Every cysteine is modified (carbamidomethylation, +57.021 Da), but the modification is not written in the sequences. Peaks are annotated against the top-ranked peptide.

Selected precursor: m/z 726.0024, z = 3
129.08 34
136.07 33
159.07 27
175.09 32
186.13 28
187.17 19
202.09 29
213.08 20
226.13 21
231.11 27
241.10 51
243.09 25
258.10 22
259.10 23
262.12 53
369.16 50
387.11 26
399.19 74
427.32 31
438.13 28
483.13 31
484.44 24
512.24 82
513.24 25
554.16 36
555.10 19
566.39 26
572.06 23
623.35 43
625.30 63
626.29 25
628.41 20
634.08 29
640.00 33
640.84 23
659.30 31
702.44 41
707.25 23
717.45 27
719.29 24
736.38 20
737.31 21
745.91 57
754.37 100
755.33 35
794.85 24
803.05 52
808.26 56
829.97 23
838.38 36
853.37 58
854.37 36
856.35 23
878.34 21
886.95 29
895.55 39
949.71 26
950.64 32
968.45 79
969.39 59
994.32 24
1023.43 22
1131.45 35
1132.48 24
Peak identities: 754.37 (y6), 512.24 (y4), 968.45 (y8), 399.19 (y3), 625.30 (y5), 969.39 (y8 isotope), 853.37 (y7), 745.91 (y13++), 262.12 (y2), 803.05 (y14++), 623.35 (y10++), 702.44 (y12++), 895.55 (y16++), 838.38 (y15++), 554.16 (b5-H2O), 854.37 (y7 isotope), 1131.45 (y9), 755.33 (y6 isotope), 640.00 (y17+++), 136.07 (Imm-Y), 175.09 (y1), 659.30 (y11++), 427.32 (y7++), 483.13 (b4-H2O), 231.11 (a2), 566.39 (y9++), 387.11 (b3), 626.29 (y5 isotope), 513.24 (y4 isotope), 1132.48 (y9 isotope), 572.06 (b5), 259.10 (b2), 736.38 (y6-H2O)
Assignment: EEQNANSSANYDVEILHSR (confidence 99%)
Modified residues: none | Molecular formula: C89H138N28O36 | Matched intensity: 62% | Backbone bonds with an ion: 17 of 18 | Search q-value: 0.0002 | Protein's organism: Drosophila melanogaster | Measured neutral mass: 2174.985 Da | Stretches of unproven order: none

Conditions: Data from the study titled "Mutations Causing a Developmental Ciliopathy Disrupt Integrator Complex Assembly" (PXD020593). Organisms in this study: Drosophila melanogaster and Homo sapiens. Proteolysis: trypsin. Analysis was carried out on Orbitrap Fusion. Fragment tolerance: 0.5 m/z.